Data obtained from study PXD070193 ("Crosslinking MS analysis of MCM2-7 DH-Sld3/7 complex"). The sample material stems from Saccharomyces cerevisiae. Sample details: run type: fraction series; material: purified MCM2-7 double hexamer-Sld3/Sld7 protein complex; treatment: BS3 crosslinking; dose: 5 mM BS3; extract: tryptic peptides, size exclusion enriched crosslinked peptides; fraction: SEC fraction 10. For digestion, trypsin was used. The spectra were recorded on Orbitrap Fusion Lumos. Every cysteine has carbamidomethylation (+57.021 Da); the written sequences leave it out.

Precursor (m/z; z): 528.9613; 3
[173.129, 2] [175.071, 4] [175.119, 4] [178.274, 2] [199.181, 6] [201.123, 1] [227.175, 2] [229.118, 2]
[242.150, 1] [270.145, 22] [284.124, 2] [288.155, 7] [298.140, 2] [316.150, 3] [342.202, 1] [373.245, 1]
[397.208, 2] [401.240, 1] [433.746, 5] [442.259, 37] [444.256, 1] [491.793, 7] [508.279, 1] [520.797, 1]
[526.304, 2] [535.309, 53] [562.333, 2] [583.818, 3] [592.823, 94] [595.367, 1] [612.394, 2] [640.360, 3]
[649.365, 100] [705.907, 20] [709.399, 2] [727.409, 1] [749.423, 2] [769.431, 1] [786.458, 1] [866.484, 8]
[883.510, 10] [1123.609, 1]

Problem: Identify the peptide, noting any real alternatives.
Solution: SSIIN(deam)SVPSSPALRR, 99%

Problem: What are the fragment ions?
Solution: 649.365: y12(2+); 592.823: y11(2+); 535.309: y10(2+); 442.259: y8(2+); 270.145: b3-H2O; 705.907: y13(2+); 883.510: y8; 866.484: y8-NH3; 288.155: b3; 491.793: y9(2+); 199.181: internal II-CO; 433.746: y8-NH3(2+); 175.071: b2; 175.119: y1; 640.360: y12-H2O(2+); 583.818: y11-H2O(2+); 316.150: internal IN(deam)S; 749.423: y14(2+); 298.140: internal IN(deam)S-H2O; 173.129: internal SI-CO; 612.394: y5; 229.118: internal IN(deam); 227.175: internal II; 526.304: y10-H2O(2+); 201.123: internal SI; 401.240: b4; 595.367: y5-NH3; 786.458: y7; 769.431: y7-NH3; 373.245: a4; 342.202: internal IIN(deam)

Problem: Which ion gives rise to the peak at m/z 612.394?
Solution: The annotation at m/z 612.394 is y5, which stands for the last 5 residues (PALRR), charge 1+.